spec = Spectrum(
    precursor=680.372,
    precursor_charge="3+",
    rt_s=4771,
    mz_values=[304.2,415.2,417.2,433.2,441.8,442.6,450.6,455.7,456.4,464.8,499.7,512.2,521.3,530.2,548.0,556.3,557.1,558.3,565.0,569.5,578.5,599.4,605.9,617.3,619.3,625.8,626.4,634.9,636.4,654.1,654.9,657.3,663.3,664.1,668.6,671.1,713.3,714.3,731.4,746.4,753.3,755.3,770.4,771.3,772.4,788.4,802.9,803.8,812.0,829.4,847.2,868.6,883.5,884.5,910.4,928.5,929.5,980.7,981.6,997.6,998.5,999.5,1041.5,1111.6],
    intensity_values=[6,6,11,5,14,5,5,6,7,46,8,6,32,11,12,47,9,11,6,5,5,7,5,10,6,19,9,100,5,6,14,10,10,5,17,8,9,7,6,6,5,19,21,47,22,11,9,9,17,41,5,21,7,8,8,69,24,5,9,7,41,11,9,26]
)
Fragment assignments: none made
Candidate sequences: no reliable match

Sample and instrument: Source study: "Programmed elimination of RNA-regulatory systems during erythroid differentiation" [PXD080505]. Organisms in this study: Homo sapiens and Mus musculus. Recorded for this sample: material: sorted blood reticulocytes; method: TMT multiplexed, SPS-MS3 with FAIMS; fraction: BPRP fraction 05. Enzymatic digestion was performed using trypsin. Fragmented by CID. Low-resolution MS/MS; allow 0.5 m/z on fragment masses.